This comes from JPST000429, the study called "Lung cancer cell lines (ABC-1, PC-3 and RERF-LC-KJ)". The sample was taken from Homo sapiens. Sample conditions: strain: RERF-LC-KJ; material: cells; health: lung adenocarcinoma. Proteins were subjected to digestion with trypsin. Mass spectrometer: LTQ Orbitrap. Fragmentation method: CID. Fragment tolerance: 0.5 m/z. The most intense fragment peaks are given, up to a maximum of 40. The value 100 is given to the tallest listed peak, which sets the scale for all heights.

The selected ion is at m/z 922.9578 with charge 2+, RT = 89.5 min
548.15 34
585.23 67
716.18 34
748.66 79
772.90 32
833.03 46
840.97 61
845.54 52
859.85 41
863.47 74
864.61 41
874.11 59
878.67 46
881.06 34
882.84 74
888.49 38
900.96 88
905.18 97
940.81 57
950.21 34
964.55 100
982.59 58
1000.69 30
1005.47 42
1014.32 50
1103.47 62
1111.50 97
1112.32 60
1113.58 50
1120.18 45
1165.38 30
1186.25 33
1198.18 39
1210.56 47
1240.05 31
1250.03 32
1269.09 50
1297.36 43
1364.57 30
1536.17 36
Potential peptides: {"SLSFLSVFTDGDLGDSGK": "90%"}
PTMs: none
Formula: C81H125N19O30
Mass error: +9.2 ppm
Share of listed intensity explained: 27%
Backbone bonds with an ion: 5 of 17
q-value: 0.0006
Source protein: Clustered mitochondria protein homolog (CLUH, O75153)
Measured neutral mass: 1843.901 Da
Cleavage: one end was not made by the enzyme
Order not fixed by the main ion series: S1-L5, D10-K18
What each peak is: 964.55 y(10)+, 1111.50 y(11)+, 863.47 y(9)+, 1112.32 y(11)+ M+1, 982.59 b(9)+, 1210.56 y(12)+, 1297.36 y(13)+, 864.61 y(9)+ M+1, 1364.57 b(13)-H2O+